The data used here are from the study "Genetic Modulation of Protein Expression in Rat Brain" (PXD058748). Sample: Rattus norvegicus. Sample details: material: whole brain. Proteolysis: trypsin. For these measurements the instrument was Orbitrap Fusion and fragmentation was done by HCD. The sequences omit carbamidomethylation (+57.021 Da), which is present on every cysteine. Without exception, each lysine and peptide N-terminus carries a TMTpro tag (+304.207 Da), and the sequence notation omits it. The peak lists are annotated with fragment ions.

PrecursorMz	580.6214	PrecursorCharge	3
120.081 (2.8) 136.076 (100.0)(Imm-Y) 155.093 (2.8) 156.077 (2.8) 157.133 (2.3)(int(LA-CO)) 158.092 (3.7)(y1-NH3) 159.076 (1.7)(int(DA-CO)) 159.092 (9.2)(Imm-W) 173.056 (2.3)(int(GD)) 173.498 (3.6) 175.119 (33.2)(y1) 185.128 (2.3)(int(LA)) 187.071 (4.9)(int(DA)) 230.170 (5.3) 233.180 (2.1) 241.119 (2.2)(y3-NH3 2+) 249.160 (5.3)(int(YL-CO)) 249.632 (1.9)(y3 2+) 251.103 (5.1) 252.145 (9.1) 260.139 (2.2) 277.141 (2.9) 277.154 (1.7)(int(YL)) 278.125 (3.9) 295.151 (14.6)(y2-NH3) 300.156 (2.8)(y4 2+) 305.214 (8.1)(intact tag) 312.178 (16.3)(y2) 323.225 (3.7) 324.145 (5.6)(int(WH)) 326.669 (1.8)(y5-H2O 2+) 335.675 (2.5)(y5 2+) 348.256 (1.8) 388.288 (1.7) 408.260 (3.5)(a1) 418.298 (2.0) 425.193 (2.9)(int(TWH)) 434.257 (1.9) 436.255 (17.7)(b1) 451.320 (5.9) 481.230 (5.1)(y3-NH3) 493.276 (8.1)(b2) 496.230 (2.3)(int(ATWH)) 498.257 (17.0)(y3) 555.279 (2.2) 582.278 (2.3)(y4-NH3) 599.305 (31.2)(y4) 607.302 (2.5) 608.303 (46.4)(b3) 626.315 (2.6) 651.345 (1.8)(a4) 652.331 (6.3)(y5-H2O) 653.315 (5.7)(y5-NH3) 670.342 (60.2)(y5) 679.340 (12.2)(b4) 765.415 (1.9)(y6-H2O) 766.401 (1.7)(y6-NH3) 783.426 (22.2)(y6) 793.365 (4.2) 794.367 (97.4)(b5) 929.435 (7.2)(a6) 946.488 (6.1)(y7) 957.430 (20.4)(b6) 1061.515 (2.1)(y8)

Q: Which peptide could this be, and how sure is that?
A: MGDADYLATWHR
Chance of being right: 0.99